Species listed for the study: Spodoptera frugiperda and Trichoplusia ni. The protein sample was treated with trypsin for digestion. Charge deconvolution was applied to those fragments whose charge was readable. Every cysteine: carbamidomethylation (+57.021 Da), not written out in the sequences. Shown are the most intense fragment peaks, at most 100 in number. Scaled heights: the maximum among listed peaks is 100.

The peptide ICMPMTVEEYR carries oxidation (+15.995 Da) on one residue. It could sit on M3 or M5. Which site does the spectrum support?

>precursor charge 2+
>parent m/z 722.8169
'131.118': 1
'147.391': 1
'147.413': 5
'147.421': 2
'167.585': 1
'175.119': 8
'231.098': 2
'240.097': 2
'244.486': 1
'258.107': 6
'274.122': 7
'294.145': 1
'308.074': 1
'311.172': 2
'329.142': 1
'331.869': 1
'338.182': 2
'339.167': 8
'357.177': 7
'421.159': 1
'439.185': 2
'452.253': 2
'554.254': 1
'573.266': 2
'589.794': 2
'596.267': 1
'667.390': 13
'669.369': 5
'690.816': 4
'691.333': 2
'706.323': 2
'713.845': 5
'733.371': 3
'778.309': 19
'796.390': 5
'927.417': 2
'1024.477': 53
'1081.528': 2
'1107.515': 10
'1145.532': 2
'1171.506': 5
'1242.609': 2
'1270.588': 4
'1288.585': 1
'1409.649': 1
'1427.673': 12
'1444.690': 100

The answer is M3, corresponding to ICM[+15.9949]PMTVEEYR. The site that agrees with b3 at 421.159, y7 at 927.417 and y8 at 1024.477 is M3 and not M5.

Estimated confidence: near certain
Explained peaks:
175.119	y1
338.182	y2
596.267	y4
796.390	y6
927.417	y7
1024.477	y8
1171.506	y9
274.122	b2
421.159	b3
339.167	y5-H2O^2+
1107.515	y9-CH4SO
690.816	p-CH4SO^2+